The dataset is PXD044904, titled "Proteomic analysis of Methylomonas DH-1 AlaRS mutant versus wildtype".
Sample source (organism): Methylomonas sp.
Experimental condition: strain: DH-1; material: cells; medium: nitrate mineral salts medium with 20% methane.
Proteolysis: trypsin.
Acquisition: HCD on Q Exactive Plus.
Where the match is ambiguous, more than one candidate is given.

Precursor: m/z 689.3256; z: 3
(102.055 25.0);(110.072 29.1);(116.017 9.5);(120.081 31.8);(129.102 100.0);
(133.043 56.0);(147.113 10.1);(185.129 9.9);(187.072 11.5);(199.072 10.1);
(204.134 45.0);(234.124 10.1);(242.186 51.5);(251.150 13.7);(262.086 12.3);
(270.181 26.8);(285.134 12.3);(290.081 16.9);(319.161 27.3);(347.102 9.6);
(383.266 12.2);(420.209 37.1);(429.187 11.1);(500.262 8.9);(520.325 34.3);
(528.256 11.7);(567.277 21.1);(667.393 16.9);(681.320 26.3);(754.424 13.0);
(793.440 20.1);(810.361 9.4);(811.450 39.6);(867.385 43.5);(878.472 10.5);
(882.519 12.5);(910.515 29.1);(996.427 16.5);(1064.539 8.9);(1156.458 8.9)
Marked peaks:
  147.113 y1 +K
  204.134 y2 +G
  319.161 y3 +D
  420.209 y4 +T
  567.277 y5 +F
  681.320 y6 +N
  810.361 y7 +E
  867.385 y8 +G
  996.427 y9 +E
  1156.458 y10 +C[Carbamidomethyl]
  270.181 b2 +[Carbamidomethyl]-VL
  383.266 b3 +I
  520.325 b4 +H
  667.393 b5 +F
  754.424 b6 +S
  811.450 b7 +G
  910.515 b8 +V
  793.440 b7-H2O
  129.102 a1
  242.186 a2
  882.519 a8
  187.072 int. EG
  251.150 int. IH
  262.086 int. C[Carbamidomethyl]E-CO
  285.134 int. HF
  290.081 int. C[Carbamidomethyl]E
  347.102 int. C[Carbamidomethyl]EG
  429.187 int. HFSG
  102.055 Imm-E
  110.072 Imm-H
  120.081 Imm-F
  133.043 Imm-C(cam)
Top hit: [Carbamidomethyl]-VLIHFSGVC[Carbamidomethyl]EGENFTDGK (confidence 75%)
Measured neutral mass: 2064.955 Da